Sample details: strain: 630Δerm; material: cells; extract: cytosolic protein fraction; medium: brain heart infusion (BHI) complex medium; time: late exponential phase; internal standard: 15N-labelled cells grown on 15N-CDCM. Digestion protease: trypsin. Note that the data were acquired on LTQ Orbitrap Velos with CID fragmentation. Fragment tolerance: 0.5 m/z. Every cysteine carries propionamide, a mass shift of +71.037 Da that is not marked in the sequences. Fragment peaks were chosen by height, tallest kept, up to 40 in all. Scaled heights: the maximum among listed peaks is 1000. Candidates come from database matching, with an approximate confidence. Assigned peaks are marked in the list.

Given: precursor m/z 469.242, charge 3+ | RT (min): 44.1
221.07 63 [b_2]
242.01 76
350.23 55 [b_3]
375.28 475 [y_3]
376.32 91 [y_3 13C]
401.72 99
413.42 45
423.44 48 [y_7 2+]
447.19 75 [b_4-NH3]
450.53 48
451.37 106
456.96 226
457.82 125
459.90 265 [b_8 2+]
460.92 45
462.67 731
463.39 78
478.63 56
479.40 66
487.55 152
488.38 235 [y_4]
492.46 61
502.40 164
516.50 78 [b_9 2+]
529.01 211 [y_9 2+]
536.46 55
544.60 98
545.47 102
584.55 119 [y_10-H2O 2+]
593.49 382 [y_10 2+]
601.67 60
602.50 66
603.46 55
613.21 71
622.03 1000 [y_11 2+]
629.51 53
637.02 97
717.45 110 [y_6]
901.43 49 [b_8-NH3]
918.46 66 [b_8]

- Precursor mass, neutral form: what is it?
  That works out to 1404.704 Da: (m/z − 1.00728) × 3.

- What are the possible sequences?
  YGENPKNDISIR
How sure: high

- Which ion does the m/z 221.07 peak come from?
  The m/z 221.07 peak is b_2, meaning the first 2 residues (YG), charge 1+.

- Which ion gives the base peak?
  m/z: 622.03 | Ion: y_11 2+ | Description: the last 11 residues (GENPKNDISIR), charge 2+

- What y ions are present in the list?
  y3, y4, y6, y7, y9, y10 and y11.

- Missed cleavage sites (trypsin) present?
  1, located after K6.